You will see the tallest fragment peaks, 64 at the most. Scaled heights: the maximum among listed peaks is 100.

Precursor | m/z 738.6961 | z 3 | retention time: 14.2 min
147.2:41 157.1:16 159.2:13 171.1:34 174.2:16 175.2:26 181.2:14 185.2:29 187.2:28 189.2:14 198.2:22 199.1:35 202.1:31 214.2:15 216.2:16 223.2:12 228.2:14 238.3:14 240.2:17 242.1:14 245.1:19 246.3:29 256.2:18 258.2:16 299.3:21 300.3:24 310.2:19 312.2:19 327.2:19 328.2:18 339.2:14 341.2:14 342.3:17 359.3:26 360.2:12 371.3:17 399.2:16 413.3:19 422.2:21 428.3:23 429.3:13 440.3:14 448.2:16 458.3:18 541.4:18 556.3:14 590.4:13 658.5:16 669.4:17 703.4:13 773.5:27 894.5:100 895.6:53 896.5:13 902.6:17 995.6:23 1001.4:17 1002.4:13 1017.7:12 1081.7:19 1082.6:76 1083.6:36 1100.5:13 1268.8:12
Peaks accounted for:
| m/z | ion |
|---|---|
| 175.2 | y1 +R |
| 312.2 | y2 +H |
| 413.3 | y3 +T |
| 541.4 | y4 +Q |
| 669.4 | y5 +Q |
| 399.2 | y6^2 +Q |
| 894.5 | y7 +P |
| 995.6 | y8 +T |
| 1082.6 | y9 +S |
| 1268.8 | y11 +SV |
| 202.1 | b2 +NS |
| 773.5 | b16^2 |
| 242.1 | b3-NH3 |
| 339.2 | b4-NH3 |
| 174.2 | a2 |
| 895.6 | y7+i |
| 1083.6 | y9+i |
Possible peptides:
  NSGPTLSTSTSVSTPQQQTHR (prob. 98%)
PTMs: none
Formula: C89H148N30O36
Bonds covered: 11 of 20
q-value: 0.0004
Organism: Apis mellifera
Neutral mass: 2213.066 Da
Peptide ends: one end was not made by the enzyme
Order taken from the database: N1-S2, G3-T10, S11-V12

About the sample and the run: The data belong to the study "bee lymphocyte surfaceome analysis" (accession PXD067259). Species sampled: Apis mellifera. Experimental condition: material: hemocytes; extract: cell-surface tryptic shaving peptides. Cleaved with trypsin. Mass spectrometer Orbitrap Exploris 240, fragmentation HCD. The fragment scans are low resolution (about ±0.5 m/z).